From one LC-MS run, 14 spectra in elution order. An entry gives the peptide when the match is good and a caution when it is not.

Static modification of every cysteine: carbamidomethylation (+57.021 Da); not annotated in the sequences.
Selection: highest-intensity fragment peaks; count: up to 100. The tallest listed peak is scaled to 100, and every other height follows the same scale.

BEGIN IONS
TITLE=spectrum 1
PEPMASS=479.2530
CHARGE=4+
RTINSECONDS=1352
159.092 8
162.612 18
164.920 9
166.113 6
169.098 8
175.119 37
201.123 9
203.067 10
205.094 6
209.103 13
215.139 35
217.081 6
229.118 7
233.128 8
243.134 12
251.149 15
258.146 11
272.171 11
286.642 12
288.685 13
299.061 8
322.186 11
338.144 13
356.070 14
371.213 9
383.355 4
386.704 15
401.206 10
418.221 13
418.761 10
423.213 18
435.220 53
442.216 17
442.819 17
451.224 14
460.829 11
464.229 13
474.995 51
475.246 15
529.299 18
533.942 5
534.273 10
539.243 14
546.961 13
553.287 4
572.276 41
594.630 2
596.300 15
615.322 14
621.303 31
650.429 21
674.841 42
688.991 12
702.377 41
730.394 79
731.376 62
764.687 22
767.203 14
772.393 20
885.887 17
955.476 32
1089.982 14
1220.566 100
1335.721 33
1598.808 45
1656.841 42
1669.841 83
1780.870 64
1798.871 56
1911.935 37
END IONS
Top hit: KESALKQEVESLHGSSGK
Confidence in the match: 90%
Calculated monoisotopic mass: 1912.9854 Da; Intensity explained: 25%; Backbone bonds with an ion: 7 of 17
What each peak is: 258.146 b2, 286.642 y6++, 386.704 y8++, 401.206 internal ESAL, 435.220 y5, 442.216 y9-H2O++, 451.224 y9++, 474.995 precursor-NH3++++, 475.246 precursor-NH3++++ iso1, 529.299 b5, 572.276 y6, 615.322 b11++, 731.376 b13-H2O++, 772.393 y8, 1656.841 y16

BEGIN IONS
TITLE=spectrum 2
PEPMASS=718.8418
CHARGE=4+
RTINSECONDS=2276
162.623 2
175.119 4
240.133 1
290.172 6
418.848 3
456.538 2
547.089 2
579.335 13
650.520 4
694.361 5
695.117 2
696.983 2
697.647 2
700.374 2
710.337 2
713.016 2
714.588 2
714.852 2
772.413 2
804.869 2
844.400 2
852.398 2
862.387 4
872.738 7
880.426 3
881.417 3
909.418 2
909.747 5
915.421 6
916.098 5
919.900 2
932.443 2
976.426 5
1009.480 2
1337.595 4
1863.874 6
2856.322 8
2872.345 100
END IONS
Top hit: KEGVELQHLDDRQEADEGEDGPLHR
Confidence in the match: 90%
Calculated monoisotopic mass: 2871.3383 Da; Intensity explained: 70%; Backbone bonds with an ion: 10 of 24
What each peak is: 175.119 y1, 240.133 b2-H2O, 290.172 y5++, 579.335 y5, 694.361 y6, 696.983 y18+++, 714.588 precursor-NH3++++, 804.869 y14++, 862.387 y15++, 880.426 y8, 915.421 y24+++, 919.900 y16++, 932.443 b16++, 1009.480 y9, 1863.874 b16, 2872.345 precursor

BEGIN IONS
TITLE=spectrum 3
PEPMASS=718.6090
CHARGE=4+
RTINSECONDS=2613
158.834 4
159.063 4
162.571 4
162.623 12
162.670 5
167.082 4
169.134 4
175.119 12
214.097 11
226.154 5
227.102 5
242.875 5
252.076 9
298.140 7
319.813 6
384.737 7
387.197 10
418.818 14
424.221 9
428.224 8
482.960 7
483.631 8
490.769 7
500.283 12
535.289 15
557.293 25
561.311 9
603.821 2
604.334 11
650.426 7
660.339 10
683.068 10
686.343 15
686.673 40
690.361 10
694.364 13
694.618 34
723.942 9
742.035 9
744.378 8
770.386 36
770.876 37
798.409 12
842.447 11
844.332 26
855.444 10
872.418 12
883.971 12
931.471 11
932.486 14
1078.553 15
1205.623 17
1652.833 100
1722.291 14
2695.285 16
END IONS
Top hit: KPPTHSPPS(ph)PLLGNANNPNKTEIPDR
Confidence in the match: 50%
Close rivals: KPPTHS(ph)PPSPLLGNANNPNKTEIPDR [35%]
The site of the modification is ambiguous.
What each peak is (first sequence): 175.119 y1, 226.154 b2, 387.197 y3, 500.283 y4, 535.289 y9++, 561.311 b5, 686.343 b13-H2O++, 742.035 y20+++, 770.386 y14++, 842.447 b8, 1652.833 y15

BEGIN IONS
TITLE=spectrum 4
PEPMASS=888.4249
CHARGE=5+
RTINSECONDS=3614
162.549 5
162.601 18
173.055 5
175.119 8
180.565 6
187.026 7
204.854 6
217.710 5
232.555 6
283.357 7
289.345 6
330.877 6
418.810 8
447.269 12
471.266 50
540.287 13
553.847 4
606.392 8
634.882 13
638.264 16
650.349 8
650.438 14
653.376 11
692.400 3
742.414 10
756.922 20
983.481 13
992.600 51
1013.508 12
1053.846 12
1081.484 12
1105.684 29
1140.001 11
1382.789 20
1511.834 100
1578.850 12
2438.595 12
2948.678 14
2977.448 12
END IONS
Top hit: RRPTPATLVIYNEPSASGDDKQTTSNQTEAQSDQLS(ph)PAQR
Confidence in the match: 90%
Calculated monoisotopic mass: 4437.0834 Da; Intensity explained: 56%; Backbone bonds with an ion: 9 of 39
What each peak is: 173.055 internal GD, 175.119 y1, 447.269 b8++, 471.266 y4, 540.287 y5-H3PO4, 634.882 b11++, 638.264 y5, 653.376 y6-H3PO4, 992.600 b9, 1105.684 b10, 1382.789 b12, 1511.834 b13

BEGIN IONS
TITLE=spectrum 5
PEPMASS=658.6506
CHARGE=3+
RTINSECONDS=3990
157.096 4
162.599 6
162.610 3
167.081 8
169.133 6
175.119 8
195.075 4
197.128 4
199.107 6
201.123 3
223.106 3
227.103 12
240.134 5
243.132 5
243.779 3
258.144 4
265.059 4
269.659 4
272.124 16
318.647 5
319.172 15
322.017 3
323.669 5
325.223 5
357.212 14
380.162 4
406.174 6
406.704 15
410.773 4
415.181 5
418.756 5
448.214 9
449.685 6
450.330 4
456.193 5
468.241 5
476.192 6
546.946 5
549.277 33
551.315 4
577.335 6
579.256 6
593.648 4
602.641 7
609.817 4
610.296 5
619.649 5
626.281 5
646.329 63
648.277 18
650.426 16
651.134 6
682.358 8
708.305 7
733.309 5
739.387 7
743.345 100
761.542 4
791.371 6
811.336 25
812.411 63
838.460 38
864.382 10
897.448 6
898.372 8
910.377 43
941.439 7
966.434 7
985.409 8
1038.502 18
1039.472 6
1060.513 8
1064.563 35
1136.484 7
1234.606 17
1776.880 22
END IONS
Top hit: VGDIEKPVPEPS(ph)PPNYR
Confidence in the match: 99%
Calculated monoisotopic mass: 1972.9296 Da; Intensity explained: 52%; Backbone bonds with an ion: 8 of 16
What each peak is: 157.096 b2, 169.133 internal PV-CO, 175.119 y1, 197.128 internal PV, 199.107 internal PE-CO, 227.103 internal PE, 240.134 internal EK-H2O, 243.132 internal IE, 258.144 internal EK, 265.059 internal PS(ph), 272.124 b3, 323.669 y5++, 325.223 internal KPV, 406.704 y7-H3PO4++, 415.181 internal GDIE, 549.277 y4, 646.329 y5, 739.387 b7, 812.411 y7-H3PO4, 838.460 b8, 910.377 y7, 941.439 y8-H3PO4, 1038.502 y9-H3PO4, 1064.563 b10, 1136.484 y9, 1234.606 y11-H3PO4, 1776.880 y16-H3PO4

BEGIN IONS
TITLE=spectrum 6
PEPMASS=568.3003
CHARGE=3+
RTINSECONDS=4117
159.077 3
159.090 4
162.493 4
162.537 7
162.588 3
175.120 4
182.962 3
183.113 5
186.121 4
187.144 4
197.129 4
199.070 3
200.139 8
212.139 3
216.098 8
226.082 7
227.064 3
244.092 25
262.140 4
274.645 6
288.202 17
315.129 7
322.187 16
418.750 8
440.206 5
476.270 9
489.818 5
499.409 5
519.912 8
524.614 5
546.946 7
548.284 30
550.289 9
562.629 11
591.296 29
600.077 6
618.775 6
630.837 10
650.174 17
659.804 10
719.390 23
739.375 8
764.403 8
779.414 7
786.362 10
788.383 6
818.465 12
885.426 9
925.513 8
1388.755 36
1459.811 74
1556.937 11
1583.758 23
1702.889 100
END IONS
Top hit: NEAKIDDVVKDLTDK
Confidence in the match: 99%
Calculated monoisotopic mass: 1701.8785 Da; Intensity explained: 62%; Backbone bonds with an ion: 9 of 14
What each peak is: 200.139 internal AK, 216.098 a2, 226.082 b2-H2O, 227.064 b2-NH3, 244.092 b2, 262.140 y2, 315.129 b3, 476.270 y4, 548.284 b10-NH3++, 562.629 precursor-NH3+++, 591.296 y5, 630.837 y11++, 719.390 y6, 786.362 b7, 818.465 y7, 885.426 b8, 1388.755 y12, 1459.811 y13, 1702.889 precursor

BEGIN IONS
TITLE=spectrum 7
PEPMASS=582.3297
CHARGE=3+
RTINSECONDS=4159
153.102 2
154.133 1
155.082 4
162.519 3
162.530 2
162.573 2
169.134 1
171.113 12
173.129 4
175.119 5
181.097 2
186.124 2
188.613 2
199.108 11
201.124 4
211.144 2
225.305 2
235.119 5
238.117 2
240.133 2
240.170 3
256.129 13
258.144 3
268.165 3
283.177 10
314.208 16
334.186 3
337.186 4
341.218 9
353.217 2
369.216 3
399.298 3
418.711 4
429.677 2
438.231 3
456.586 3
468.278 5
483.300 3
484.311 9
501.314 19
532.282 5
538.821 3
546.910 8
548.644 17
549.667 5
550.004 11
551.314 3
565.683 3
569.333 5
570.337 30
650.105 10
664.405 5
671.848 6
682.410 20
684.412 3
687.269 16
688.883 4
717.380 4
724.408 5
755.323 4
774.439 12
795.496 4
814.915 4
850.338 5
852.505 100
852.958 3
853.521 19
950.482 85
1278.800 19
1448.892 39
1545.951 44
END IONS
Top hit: TPGISLIIPGKS(ph)PTRK
Confidence in the match: 99%
Calculated monoisotopic mass: 1743.9648 Da; Intensity explained: 76%; Backbone bonds with an ion: 8 of 15
What each peak is: 155.082 internal PG, 171.113 a2, 173.129 internal IS-CO, 181.097 b2-H2O, 186.124 internal GK, 199.108 b2, 201.124 internal IS, 211.144 internal IP, 238.117 b3-H2O, 240.133 internal GIS-H2O, 256.129 b3, 258.144 internal GIS, 268.165 internal PGI, 283.177 internal PGK, 314.208 internal ISL, 341.218 a4, 369.216 b4, 418.711 y7-NH3++, 438.231 b5-H2O, 468.278 internal PGISL, 483.300 y4-H2O, 501.314 y4, 532.282 y9++, 548.644 y15+++, 549.667 precursor-H3PO4+++, 551.314 b6-H2O, 569.333 b6, 570.337 y5-H3PO4, 664.405 b7-H2O, 682.410 b7, 688.883 y12++, 795.496 b8, 852.505 y8-H3PO4, 950.482 y8, 1278.800 y12-H3PO4, 1448.892 y14-H3PO4, 1545.951 y15-H3PO4

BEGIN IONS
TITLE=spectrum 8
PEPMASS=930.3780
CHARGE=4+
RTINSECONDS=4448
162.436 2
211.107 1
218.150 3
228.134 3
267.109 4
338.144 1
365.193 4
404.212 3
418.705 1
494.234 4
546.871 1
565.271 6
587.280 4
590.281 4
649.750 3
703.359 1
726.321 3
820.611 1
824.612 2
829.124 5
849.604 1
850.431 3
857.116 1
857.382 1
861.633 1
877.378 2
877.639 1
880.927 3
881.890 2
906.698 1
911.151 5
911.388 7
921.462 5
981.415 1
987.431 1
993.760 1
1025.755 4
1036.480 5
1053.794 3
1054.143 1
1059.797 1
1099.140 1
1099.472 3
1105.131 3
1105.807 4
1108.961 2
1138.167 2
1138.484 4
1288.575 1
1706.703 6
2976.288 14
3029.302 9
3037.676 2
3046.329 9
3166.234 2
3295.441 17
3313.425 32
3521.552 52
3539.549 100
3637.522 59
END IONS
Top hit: VQHEAPLS(ph)S(ph)KEHDDGTNFDYDHDAFLGEGEAK
Confidence in the match: 40%
Close rivals: VQHEAPLS(ph)SKEHDDGT(ph)NFDYDHDAFLGEGEAK [25%]; VQHEAPLSS(ph)KEHDDGT(ph)NFDYDHDAFLGEGEAK [25%]
The site of the modification is ambiguous.
What each peak is (first sequence): 211.107 b2-NH3, 218.150 y2, 228.134 b2, 365.193 b3, 404.212 y4, 494.234 b4, 565.271 b5, 587.280 y11++, 590.281 y6, 703.359 y7, 726.321 y13++, 850.431 y8, 857.382 y15++, 921.462 y9, 1036.480 y10, 1288.575 y12

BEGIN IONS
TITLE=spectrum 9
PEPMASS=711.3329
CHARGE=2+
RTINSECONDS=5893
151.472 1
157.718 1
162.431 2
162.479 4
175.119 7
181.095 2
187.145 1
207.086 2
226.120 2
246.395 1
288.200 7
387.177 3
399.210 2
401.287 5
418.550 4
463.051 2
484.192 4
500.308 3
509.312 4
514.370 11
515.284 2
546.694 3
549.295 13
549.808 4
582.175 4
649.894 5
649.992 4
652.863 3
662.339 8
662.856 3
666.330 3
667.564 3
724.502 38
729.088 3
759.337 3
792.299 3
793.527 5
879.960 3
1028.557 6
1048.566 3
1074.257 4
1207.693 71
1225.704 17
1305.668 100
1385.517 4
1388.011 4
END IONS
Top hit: EPS(ph)HS(ph)PILILR
Confidence in the match: 99%
Calculated monoisotopic mass: 1420.6517 Da; Intensity explained: 26%; Backbone bonds with an ion: 6 of 10
What each peak is: 175.119 y1, 288.200 y2, 401.287 y3, 514.370 y4, 549.295 y9-H3PO4++, 662.339 precursor-H3PO4++, 724.502 y6, 793.527 y7-H3PO4, 1028.557 y8

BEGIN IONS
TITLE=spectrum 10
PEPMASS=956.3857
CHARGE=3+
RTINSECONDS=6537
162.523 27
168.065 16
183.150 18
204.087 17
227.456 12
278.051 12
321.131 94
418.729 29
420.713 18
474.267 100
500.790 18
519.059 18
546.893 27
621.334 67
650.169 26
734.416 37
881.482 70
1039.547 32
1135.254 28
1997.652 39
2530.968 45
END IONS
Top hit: unknown

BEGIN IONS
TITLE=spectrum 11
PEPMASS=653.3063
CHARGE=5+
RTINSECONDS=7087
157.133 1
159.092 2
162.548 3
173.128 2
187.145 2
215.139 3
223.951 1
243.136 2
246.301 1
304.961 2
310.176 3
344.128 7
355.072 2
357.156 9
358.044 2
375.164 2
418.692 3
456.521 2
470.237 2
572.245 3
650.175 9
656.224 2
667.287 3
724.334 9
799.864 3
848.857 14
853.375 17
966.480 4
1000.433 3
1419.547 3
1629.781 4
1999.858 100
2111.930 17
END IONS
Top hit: VTQREHSNEHVTES(ph)VADLLALEAPMDYK
Confidence in the match: 25%
Close rivals: VTQREHS(ph)NEHVTESVADLLALEAPMDYK [15%]; VTQREHSNEHVT(ph)ESVADLLALEAPMDYK [10%]; VT(ph)QREHSNEHVTESVADLLALEAPMDYK [5%]
The site of the modification is ambiguous.
What each peak is (first sequence): 173.128 a2, 215.139 internal LE-CO, 243.136 internal LE, 310.176 y2, 344.128 internal PMD, 572.245 b14+++, 667.287 b17+++, 724.334 y6, 848.857 b14-H2O++, 853.375 y7, 1000.433 b17++, 1999.858 b17

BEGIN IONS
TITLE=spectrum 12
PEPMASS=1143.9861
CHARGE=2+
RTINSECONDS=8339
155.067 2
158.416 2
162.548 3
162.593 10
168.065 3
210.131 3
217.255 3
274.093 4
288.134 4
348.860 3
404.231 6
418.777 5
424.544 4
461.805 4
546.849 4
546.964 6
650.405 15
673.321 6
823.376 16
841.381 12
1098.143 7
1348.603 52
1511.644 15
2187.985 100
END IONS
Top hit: FAS(ph)FDKYPTEEDMIEWAK
Confidence in the match: 60%
What each peak is: 288.134 b3-H3PO4, 404.231 y3, 841.381 b7-H3PO4, 1348.603 y11, 1511.644 y12

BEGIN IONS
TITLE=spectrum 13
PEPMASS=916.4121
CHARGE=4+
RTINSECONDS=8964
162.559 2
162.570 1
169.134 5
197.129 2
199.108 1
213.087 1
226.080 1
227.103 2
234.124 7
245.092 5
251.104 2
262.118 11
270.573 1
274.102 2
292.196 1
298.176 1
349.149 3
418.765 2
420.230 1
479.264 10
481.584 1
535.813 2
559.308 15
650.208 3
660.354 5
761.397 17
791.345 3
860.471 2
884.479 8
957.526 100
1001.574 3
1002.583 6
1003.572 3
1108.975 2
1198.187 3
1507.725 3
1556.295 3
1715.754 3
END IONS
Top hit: NFSPLATDIMS(ph)HTCGSLDESADYLPVTTPSVEK
Confidence in the match: 20%
Close rivals: NFSPLATDIMSHTCGS(ph)LDESADYLPVTTPSVEK [20%]; NFSPLATDIMSHTCGSLDES(ph)ADYLPVTTPSVEK [20%]; NFSPLAT(ph)DIMSHTCGSLDESADYLPVTTPSVEK [10%]
The site of the modification is ambiguous.
What each peak is (first sequence): 169.134 internal PV-CO, 197.129 internal PV, 199.108 internal TP, 234.124 a2, 245.092 b2-NH3, 262.118 b2, 274.102 internal SAD, 298.176 internal SPL, 349.149 b3, 479.264 y9++, 535.813 y10++, 559.308 y5, 660.354 y6, 761.397 y7, 860.471 y8, 957.526 y9, 1108.975 b21-H3PO4++

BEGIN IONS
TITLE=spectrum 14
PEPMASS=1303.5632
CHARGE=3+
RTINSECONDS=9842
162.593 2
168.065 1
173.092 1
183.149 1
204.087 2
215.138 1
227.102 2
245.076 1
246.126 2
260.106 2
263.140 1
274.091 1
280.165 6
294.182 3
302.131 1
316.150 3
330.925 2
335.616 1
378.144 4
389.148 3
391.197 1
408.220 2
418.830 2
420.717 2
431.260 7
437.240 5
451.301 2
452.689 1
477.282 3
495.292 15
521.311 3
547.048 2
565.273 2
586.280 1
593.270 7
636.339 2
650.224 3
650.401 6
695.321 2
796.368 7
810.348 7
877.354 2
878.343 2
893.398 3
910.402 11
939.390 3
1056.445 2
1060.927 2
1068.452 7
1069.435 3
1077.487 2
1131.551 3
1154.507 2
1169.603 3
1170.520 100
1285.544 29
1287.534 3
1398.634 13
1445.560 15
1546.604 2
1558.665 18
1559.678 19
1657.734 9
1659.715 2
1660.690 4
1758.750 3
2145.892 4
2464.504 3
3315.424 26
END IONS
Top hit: SKS(ph)PLPPLEEEDEEFDDTLVCLDPYNCDLNFK
Confidence in the match: 75%
Close rivals: S(ph)KSPLPPLEEEDEEFDDTLVCLDPYNCDLNFK [15%]
The site of the modification is ambiguous.
What each peak is (first sequence): 215.138 internal TL, 245.076 internal ED, 260.106 internal VC, 294.182 y2, 378.144 internal S(ph)PL, 389.148 internal CLD, 391.197 y3-NH3, 408.220 y3, 437.240 internal PPLE, 495.292 b5-H3PO4, 521.311 y4, 565.273 a5, 593.270 b5, 636.339 y5, 650.224 internal PYNCD, 695.321 internal PPLEEE, 796.368 y6, 893.398 y7-NH3, 910.402 y7, 1056.445 y8-NH3, 1060.927 b18-H2O++, 1077.487 b19-H3PO4++, 1170.520 y9, 1285.544 y10, 1398.634 y11, 1558.665 y12, 1559.678 y12 iso1, 1657.734 y13, 1660.690 b14

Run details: Taxon: Carassius carassius. Digestion protease: trypsin. Note that the instrument was Q Exactive.